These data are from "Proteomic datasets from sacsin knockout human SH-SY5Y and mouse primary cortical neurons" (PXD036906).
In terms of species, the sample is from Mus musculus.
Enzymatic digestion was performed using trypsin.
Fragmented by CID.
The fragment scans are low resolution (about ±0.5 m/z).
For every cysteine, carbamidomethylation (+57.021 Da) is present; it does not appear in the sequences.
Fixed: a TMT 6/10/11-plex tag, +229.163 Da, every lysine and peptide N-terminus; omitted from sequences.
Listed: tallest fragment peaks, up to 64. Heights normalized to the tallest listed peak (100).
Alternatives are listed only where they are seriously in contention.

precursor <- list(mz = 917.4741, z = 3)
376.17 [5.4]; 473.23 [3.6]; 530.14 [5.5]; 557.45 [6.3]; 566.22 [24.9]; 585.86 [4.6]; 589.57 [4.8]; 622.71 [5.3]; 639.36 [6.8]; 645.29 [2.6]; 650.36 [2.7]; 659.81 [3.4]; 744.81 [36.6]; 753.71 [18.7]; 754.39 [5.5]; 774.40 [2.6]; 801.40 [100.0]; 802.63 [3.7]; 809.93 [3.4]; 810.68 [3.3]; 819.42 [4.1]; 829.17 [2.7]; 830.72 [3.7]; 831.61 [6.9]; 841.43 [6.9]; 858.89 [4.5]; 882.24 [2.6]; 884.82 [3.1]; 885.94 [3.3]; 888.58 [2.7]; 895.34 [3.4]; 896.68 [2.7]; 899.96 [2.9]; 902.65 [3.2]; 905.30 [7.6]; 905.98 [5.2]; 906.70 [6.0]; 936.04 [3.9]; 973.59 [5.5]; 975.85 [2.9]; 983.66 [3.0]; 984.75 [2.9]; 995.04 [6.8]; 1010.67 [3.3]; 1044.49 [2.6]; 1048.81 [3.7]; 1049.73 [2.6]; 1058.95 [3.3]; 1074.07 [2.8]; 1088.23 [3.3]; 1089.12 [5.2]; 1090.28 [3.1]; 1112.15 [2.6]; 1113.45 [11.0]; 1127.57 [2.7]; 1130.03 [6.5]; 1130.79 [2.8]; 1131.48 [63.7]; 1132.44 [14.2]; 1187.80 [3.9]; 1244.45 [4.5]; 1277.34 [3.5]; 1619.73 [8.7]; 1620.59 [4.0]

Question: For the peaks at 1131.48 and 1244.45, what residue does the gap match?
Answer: The residue mass of leucine or isoleucine (L/I) is 113.08, which matches the gap of 112.97.

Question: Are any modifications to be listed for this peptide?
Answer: Modifications to report: none.

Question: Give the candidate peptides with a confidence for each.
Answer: DEFPFALEVQTLPQTCDGPK 0.99

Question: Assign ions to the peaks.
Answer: y1 (376.17); y2 (473.23); y3 (530.14); y8^2 (566.22); y4 (645.29); b11-H2O^2 (744.81); b11^2 (753.71); b12-H2O^2 (801.40); b13^2 (858.89); b15^2 (973.59); y8-H2O (1113.45); y8 (1131.48); y8 iso1 (1132.44); y9 (1244.45); b12 (1619.73); b12 iso1 (1620.59)

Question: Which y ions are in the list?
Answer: y1, y2, y3, y4, y8 and y9.

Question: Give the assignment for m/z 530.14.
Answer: m/z 530.14 is labelled y3, which refers to the last 3 residues (GPK), charge 1+.

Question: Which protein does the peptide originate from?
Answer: Alpha-2-macroglobulin (A2M, Q7SIH1, Bos taurus), residues 1374 to 1393.

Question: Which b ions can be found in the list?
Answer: b11, b12, b13 and b15.